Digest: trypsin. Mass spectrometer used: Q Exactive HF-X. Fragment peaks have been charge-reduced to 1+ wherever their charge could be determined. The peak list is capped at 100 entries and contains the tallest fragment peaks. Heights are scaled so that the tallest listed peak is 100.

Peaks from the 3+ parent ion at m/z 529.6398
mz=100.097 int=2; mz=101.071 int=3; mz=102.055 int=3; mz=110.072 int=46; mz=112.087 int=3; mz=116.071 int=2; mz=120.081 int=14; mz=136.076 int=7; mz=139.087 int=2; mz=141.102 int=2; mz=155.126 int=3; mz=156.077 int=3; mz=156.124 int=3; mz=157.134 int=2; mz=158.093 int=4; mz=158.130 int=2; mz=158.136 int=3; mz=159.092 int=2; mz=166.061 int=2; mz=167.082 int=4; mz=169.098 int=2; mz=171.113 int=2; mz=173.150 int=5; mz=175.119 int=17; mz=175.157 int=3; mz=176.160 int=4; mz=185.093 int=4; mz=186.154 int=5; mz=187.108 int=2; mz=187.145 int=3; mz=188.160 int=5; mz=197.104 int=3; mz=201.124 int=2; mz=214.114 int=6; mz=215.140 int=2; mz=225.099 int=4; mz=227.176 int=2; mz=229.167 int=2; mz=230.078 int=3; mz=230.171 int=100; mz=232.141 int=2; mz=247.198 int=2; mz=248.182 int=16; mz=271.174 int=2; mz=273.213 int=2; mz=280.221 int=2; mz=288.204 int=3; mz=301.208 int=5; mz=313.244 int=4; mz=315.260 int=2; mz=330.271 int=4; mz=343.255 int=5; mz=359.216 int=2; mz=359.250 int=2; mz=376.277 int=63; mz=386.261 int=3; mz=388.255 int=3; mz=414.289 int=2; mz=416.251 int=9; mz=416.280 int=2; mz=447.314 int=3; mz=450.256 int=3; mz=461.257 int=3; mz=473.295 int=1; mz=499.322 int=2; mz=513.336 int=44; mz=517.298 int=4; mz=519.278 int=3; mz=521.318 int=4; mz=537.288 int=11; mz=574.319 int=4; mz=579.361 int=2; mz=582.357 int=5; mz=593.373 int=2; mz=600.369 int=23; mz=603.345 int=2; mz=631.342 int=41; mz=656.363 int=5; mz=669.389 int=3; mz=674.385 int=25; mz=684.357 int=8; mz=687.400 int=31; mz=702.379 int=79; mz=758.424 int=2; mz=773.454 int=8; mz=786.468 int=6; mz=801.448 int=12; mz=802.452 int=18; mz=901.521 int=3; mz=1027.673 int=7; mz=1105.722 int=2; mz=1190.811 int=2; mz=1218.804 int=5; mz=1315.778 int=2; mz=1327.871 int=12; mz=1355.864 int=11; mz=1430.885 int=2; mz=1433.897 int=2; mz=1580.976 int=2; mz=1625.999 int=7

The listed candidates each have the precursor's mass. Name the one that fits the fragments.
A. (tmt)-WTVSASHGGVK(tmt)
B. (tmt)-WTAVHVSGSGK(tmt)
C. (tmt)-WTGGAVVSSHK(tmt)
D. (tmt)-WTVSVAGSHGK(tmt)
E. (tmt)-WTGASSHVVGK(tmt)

Option: C; peptide: (tmt)-WTGGAVVSSHK(tmt). The b and y ions that match come to 3 for A, 4 for B, 11 for C, 4 for D and 4 for E.

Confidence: high
Peaks accounted for:
y1+ +K(tmt): 376.277
y2+ +H: 513.336
y3+ +S: 600.369
y4+ +S: 687.400
y5+ +V: 786.468
b1+ +(tmt)-W: 416.251
b2+ +T: 517.298
b3+ +G: 574.319
b4+ +G: 631.342
b5+ +A: 702.379
b6+ +V: 801.448
y1-NH3+: 359.250
y3-H2O+: 582.357
y4-H2O+: 669.389
a1+: 388.255
a4+: 603.345
a5+: 674.385
a6+: 773.454
int(VS-H2O): 169.098
int(AV): 171.113
int(VS): 187.108
int(SH-CO): 197.104
int(SH): 225.099
H immonium: 110.072
W immonium: 159.092
whole tag: 230.171